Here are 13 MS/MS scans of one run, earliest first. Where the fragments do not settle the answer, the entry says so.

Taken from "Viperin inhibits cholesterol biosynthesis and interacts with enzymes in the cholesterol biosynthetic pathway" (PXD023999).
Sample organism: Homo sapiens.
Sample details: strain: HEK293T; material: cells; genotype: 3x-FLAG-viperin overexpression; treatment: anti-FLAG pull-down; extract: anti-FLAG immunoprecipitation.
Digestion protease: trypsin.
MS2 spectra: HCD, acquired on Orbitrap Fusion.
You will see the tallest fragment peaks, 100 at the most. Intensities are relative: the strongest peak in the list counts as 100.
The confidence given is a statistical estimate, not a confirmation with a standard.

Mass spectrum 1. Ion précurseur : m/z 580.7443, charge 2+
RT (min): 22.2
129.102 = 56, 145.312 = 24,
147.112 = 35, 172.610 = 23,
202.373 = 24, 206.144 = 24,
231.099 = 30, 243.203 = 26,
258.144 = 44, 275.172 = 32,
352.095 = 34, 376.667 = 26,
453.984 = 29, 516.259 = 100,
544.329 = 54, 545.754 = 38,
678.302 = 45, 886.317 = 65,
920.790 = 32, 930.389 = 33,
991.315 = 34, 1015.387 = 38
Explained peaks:
147.112: y1 +K
275.172: y2 +Q
678.302: y6
930.389: y8 +DH
231.099: b2 +TE
886.317: b8
129.102: y1-18
258.144: y2-17
Proposed peptide: TEDHSNSDQK
Confidence: fairly confident

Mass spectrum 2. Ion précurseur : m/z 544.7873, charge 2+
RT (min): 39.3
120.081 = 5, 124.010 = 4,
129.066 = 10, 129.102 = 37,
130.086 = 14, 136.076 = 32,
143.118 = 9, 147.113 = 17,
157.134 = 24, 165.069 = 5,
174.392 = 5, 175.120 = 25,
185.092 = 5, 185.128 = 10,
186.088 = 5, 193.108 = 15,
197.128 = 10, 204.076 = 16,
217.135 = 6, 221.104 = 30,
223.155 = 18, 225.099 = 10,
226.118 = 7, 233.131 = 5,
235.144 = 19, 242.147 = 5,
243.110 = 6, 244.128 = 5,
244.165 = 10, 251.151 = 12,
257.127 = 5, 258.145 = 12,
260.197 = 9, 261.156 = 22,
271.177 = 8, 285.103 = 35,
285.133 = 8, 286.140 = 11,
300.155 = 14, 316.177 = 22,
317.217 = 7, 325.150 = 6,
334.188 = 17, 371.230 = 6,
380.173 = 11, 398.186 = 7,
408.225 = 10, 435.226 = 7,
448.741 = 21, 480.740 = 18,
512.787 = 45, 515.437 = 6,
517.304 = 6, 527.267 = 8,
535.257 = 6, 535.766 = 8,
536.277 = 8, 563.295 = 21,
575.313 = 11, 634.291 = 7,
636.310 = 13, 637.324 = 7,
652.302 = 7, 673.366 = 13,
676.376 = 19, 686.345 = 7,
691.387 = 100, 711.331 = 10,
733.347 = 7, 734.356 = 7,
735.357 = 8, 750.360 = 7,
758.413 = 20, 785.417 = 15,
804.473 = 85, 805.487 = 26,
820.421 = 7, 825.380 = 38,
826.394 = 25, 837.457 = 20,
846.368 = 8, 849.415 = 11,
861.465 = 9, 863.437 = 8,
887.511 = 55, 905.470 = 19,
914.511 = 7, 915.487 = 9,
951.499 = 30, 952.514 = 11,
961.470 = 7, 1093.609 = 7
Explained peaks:
147.113: y1 +K
691.387: y6
804.473: y7 +L
951.499: y8 +M(+15.99)
285.103: b2 +HM(+15.99)
398.186: b3 +L
129.102: y1-18
130.086: y1-17
887.511: y8-64
221.104: b2-64
334.188: b3-64
380.173: b3-18
512.787: p-64(2+)
536.277: p-17(2+)
120.081: imm(F)
Proposed peptide: HM(+15.99)LPSGFRK
Confidence: tentative

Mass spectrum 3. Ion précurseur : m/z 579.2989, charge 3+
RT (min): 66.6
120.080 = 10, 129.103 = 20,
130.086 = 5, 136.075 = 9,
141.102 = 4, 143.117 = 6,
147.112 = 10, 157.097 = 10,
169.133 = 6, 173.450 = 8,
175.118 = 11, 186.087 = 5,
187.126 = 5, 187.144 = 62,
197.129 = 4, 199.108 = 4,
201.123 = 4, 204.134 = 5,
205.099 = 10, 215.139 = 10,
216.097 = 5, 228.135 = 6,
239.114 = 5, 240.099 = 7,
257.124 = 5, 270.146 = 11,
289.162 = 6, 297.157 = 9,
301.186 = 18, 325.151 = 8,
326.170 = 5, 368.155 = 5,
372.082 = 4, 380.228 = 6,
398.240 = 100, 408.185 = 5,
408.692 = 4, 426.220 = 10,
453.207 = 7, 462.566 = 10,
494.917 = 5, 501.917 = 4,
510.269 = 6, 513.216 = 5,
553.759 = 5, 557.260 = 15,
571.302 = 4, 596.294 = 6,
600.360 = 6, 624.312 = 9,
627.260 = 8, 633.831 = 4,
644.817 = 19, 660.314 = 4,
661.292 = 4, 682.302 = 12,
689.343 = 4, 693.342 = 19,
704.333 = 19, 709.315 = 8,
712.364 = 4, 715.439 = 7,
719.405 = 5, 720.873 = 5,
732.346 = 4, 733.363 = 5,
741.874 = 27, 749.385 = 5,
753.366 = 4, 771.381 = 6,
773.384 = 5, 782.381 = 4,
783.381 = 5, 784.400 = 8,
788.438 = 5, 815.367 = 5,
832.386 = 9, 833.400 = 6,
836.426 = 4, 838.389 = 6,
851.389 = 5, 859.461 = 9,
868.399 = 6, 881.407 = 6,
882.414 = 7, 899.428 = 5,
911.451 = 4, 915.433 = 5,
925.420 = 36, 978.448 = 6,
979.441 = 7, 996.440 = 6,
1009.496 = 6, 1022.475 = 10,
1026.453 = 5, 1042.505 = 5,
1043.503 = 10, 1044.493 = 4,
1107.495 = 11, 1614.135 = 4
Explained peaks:
147.112: y1 +K
204.134: y2 +G
301.186: y3 +P
398.240: y4 +P
773.384: y7 +IM(+15.99)D
215.139: b2 +TL
129.103: y1-18
130.086: y1-17
380.228: y4-18
624.312: y11-18(2+)
197.129: b2-18
326.170: b3-17
187.144: a2
513.216: int(HIM(+15.99)D)
Proposed peptide: TLQQQINHIM(+15.99)DPPGK
Confidence: confident

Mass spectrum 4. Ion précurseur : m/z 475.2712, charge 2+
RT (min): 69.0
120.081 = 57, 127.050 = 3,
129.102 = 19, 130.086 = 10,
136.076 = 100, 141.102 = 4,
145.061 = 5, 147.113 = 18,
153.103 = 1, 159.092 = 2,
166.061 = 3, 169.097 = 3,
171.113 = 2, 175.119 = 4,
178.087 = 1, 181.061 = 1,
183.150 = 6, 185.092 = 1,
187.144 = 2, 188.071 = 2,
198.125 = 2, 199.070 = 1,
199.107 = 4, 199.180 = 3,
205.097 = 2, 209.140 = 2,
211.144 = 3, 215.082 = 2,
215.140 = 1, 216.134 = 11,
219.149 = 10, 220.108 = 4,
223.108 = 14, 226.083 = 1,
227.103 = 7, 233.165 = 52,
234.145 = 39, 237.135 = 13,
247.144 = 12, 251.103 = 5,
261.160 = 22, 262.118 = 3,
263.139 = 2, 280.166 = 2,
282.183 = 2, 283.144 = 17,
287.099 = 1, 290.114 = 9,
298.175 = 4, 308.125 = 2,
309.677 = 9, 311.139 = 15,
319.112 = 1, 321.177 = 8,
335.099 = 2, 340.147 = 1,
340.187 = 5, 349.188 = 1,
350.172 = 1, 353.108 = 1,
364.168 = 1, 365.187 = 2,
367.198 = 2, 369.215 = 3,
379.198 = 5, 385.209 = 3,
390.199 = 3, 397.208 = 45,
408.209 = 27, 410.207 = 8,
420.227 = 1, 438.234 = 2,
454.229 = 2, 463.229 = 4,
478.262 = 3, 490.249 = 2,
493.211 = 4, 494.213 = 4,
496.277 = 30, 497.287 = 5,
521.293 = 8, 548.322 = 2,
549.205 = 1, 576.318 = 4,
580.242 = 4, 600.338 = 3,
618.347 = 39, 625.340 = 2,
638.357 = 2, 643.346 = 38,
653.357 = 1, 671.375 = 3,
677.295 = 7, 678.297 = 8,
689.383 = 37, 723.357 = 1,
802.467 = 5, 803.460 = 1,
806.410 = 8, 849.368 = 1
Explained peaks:
147.113: y1 +K
234.145: y2 +S
321.177: y3 +S
689.383: y7
802.467: y8 +L
261.160: b2 +FL
129.102: y1-18
130.086: y1-17
216.134: y2-18
671.375: y7-18
233.165: a2
369.215: int(LPTG)
120.081: imm(F)
Proposed peptide: FLPTGISSK
Confidence: leaning

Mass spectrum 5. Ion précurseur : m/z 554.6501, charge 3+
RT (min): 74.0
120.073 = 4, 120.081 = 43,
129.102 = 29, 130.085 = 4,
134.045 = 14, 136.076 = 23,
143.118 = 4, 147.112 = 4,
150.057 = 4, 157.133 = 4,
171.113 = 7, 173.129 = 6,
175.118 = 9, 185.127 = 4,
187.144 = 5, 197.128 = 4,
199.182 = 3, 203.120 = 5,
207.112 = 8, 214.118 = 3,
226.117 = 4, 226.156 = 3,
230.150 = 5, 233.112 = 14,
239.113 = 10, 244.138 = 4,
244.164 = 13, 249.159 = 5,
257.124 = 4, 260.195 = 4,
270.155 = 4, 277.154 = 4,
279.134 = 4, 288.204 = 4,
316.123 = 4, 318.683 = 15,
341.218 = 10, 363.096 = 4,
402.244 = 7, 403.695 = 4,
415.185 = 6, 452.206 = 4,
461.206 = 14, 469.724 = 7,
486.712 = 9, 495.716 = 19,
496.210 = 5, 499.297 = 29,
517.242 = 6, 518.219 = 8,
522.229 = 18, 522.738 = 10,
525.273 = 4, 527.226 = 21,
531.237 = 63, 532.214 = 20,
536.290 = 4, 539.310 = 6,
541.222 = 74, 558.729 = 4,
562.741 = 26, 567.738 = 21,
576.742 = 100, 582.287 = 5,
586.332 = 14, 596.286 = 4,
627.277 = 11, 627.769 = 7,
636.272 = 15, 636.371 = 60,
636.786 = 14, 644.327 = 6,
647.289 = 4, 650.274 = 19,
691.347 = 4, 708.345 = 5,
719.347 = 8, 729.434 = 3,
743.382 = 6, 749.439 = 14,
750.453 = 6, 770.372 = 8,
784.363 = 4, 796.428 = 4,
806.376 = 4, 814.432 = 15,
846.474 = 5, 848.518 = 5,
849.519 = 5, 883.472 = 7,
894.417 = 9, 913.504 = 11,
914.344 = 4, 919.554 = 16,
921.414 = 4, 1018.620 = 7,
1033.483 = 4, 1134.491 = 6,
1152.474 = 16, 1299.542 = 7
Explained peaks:
175.118: y1 +R
288.204: y2 +I
402.244: y3 +N
539.310: y4 +H
270.155: y4(2+)
318.683: y5(2+) +P
749.439: y6 +L
848.518: y7 +V
919.554: y8 +A
1018.620: y9 +V
230.150: b2 +TK
644.327: b6
743.382: b7 +V
814.432: b8 +A
913.504: b9 +V
796.428: b8-18
Proposed peptide: TKDGLEVAVLPHNIR
Confidence: fairly confident

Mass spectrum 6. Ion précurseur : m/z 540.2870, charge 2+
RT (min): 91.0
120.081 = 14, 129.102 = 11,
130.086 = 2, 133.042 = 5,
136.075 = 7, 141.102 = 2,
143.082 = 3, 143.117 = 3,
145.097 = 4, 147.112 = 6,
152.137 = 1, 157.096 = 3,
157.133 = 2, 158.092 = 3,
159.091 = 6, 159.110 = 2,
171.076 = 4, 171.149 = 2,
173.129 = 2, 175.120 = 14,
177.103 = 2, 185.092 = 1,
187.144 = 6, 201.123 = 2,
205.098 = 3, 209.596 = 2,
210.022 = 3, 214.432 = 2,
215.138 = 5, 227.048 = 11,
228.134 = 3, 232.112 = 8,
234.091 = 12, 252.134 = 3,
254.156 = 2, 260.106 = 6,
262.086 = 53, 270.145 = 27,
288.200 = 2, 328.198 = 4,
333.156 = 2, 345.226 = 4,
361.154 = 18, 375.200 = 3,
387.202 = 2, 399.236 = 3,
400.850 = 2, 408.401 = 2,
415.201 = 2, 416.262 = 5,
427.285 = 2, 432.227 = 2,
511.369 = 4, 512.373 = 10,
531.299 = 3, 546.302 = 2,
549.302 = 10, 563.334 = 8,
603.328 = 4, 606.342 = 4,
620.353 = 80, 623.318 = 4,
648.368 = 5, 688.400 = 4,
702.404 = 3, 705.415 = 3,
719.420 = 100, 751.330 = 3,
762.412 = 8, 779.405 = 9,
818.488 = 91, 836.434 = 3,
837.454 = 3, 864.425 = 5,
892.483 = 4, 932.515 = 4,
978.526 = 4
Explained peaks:
175.120: y1 +R
288.200: y2 +L
345.226: y3 +G
416.262: y4 +A
563.334: y5 +F
620.353: y6 +G
719.420: y7 +V
818.488: y8 +V
978.526: y9 +C(+57.02)
262.086: b2 +TC(+57.02)
361.154: b3 +V
158.092: y1-17
328.198: y3-17
399.236: y4-17
546.302: y5-17
603.328: y6-17
234.091: a2
333.156: a3
129.102: int(VG-28)
157.096: int(VG)
232.112: int(C(+57.02)V-28)
260.106: int(C(+57.02)V)
120.081: imm(F)
133.042: imm(C(cam))
Proposed peptide: TC(+57.02)VVGFAGLR
Confidence: confident
Likely interfering peptide: FGLNVSSISR (2+), giving b2 205.098, b4 432.227, y5 549.302, y6 648.368, y7 762.412, y9 932.515

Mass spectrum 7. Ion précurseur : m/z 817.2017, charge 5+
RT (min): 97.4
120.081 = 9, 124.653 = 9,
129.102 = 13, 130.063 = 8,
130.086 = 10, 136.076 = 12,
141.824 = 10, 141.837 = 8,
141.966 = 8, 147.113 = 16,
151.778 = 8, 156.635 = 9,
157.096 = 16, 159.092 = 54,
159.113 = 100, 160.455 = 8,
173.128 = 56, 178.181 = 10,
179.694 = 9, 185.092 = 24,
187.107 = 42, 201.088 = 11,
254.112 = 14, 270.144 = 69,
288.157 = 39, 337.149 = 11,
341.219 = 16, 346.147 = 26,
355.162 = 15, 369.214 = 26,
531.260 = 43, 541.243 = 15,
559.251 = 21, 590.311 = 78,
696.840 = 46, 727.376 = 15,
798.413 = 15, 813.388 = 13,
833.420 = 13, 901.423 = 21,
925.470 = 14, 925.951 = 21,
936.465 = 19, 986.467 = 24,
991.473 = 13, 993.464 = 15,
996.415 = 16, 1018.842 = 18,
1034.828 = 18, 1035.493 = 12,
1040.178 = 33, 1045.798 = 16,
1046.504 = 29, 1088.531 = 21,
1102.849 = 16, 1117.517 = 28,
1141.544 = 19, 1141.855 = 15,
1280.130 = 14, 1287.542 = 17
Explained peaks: none
Proposed peptide: not identified

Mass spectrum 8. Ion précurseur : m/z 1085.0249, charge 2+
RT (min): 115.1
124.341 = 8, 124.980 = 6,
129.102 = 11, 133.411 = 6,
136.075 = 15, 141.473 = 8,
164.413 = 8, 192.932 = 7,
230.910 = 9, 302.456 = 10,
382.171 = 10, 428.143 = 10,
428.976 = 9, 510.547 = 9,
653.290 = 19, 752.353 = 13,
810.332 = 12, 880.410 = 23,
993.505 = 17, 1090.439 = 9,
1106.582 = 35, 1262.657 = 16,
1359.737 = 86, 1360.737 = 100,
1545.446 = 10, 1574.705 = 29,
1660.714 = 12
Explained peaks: none
Proposed peptide: unknown

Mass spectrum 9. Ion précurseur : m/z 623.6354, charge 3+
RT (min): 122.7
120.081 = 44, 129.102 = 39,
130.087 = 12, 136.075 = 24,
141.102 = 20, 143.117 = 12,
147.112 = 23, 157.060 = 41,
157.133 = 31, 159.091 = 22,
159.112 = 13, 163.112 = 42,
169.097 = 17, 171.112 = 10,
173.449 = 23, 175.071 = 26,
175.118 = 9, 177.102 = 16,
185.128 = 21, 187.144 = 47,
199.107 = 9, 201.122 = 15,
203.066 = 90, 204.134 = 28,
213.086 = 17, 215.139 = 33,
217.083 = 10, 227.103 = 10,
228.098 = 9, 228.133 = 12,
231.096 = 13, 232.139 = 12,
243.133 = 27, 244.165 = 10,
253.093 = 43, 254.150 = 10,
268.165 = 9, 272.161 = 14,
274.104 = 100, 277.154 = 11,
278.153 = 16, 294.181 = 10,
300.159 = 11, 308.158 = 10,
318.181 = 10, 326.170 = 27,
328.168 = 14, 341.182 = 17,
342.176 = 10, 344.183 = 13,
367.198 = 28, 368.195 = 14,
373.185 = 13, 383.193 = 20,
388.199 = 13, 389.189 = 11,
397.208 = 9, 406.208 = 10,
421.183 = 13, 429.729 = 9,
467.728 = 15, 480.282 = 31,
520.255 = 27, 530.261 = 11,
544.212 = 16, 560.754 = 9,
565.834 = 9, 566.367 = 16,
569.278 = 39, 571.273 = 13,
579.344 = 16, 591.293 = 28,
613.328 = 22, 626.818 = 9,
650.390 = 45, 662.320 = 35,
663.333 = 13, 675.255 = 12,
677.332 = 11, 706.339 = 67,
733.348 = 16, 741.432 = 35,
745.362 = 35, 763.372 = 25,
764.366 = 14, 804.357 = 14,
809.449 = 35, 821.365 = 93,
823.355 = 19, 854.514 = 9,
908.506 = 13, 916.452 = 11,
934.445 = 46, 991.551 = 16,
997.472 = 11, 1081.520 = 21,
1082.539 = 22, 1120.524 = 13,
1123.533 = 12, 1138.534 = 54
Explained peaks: none
Proposed peptide: no peptide assigned
Part of the spectrum fits: DHPAVAATLNNLAVLYGK (3+), giving y1 147.112, y2 204.134, b2 253.093, y3 367.198, b4 421.183, y4 480.282, b5 520.255, b6 591.293, y6 650.390, b8 763.372, y9 991.551

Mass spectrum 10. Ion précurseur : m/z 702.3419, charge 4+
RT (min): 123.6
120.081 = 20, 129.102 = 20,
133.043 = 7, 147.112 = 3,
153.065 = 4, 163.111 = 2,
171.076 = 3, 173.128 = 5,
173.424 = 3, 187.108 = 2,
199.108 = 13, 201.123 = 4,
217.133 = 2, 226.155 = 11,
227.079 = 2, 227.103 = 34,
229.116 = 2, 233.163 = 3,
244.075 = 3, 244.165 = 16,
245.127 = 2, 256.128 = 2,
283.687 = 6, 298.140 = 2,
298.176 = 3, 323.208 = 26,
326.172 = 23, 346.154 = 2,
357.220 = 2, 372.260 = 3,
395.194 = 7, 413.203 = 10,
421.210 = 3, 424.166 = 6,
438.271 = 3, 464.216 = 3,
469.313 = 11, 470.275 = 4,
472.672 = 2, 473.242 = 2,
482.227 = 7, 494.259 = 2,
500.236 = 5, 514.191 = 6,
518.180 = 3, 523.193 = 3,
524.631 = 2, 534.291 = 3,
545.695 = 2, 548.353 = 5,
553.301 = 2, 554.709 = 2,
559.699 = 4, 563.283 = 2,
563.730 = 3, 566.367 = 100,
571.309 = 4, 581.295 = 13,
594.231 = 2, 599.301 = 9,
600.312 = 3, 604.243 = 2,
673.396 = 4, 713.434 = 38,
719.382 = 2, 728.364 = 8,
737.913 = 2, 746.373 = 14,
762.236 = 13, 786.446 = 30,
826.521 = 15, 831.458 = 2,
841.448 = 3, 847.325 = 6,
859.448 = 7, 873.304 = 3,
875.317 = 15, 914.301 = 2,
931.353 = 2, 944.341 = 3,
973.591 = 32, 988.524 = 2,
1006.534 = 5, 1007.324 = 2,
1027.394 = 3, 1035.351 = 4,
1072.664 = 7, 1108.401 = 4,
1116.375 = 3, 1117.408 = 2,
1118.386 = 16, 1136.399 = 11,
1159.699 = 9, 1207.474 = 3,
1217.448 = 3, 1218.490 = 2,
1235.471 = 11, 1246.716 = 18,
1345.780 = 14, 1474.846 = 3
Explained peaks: none
Proposed peptide: no peptide assigned

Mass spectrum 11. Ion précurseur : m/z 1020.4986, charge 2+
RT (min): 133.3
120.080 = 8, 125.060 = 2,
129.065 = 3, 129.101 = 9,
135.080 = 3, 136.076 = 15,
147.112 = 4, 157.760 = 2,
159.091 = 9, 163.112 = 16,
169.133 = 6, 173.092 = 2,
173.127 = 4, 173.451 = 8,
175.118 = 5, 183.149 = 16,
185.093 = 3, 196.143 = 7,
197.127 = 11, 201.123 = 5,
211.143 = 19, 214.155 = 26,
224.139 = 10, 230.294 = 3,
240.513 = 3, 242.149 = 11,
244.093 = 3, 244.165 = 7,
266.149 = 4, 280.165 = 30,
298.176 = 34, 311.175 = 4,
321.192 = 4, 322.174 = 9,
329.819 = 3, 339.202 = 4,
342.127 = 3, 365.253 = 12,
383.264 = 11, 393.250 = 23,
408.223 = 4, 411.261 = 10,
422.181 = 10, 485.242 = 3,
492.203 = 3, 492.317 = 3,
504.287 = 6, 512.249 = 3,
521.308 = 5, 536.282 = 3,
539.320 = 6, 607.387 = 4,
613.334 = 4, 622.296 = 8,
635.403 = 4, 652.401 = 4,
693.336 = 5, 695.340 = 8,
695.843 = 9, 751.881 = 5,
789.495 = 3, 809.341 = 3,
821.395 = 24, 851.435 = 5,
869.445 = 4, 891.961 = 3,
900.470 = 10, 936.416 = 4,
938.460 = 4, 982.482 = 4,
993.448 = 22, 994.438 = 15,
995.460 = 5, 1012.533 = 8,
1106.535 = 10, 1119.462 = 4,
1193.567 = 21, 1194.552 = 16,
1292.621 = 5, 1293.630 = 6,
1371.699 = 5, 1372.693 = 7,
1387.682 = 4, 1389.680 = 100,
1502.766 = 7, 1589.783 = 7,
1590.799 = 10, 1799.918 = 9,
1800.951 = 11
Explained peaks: none
Proposed peptide: not identified

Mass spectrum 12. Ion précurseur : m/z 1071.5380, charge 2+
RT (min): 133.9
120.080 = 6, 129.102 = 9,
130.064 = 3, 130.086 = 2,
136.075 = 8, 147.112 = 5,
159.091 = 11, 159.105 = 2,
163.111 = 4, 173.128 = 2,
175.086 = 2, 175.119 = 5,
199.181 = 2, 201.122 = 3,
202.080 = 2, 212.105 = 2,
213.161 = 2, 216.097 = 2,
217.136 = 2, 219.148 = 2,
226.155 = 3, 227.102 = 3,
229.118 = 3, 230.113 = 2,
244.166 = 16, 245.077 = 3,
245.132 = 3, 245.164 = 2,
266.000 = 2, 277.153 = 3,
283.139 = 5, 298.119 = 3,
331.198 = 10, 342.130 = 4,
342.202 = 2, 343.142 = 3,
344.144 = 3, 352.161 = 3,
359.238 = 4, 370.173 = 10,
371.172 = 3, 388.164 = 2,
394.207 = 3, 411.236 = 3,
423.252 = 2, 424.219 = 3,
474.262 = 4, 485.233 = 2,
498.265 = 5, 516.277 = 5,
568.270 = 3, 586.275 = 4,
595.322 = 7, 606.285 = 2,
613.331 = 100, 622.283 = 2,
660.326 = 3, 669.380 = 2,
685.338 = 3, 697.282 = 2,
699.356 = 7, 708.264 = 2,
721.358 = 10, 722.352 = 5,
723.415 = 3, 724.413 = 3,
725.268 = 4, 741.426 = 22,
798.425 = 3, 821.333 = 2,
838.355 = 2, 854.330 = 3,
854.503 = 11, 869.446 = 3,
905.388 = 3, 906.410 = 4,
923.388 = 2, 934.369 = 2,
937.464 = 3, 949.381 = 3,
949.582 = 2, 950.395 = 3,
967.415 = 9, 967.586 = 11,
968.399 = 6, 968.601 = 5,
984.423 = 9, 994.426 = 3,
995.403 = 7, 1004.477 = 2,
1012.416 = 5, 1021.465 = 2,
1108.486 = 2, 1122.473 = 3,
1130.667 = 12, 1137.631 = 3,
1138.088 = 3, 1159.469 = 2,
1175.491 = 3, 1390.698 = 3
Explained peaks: none
Proposed peptide: unidentified

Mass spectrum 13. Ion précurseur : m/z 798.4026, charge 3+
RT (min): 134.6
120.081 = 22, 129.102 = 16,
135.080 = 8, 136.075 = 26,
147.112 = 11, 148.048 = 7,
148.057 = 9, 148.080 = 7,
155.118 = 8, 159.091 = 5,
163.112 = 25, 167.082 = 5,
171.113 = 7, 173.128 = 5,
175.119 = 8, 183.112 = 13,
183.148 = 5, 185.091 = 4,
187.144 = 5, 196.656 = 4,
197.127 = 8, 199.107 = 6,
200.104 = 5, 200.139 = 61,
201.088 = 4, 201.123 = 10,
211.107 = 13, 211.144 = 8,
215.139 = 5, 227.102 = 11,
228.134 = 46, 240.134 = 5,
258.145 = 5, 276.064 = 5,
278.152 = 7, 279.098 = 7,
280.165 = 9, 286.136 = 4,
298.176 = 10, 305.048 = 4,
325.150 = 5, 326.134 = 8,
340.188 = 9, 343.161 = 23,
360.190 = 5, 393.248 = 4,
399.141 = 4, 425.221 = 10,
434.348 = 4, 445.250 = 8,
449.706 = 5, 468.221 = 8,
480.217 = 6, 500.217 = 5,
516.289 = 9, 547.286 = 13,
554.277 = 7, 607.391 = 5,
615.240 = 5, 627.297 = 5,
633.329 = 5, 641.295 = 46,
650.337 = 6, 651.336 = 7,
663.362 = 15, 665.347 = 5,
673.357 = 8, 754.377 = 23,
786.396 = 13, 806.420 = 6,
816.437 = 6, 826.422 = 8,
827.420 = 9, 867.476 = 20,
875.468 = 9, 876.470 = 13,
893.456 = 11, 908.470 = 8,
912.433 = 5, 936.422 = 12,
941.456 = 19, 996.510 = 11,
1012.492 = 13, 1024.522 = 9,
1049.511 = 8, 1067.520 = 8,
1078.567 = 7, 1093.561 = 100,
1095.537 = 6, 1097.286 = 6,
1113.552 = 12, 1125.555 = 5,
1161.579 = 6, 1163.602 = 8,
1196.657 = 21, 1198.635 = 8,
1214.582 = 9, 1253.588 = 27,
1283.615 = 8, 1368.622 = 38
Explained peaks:
175.119: y1 +R
445.250: y4 +VGN
516.289: y5 +A
663.362: y6 +F
826.422: y7 +Y
941.456: y8 +D
1012.492: y9 +A
1113.552: y10 +T
1214.582: y11 +T
1024.522: b19(2+)
1095.537: y10-18
936.422: b9-17
468.221: b9-18(2+)
1049.511: b10-17
120.081: imm(F)
136.075: imm(Y)
Proposed peptide: QGTFPHGIDILTTADYFAVGNR
Confidence: fairly confident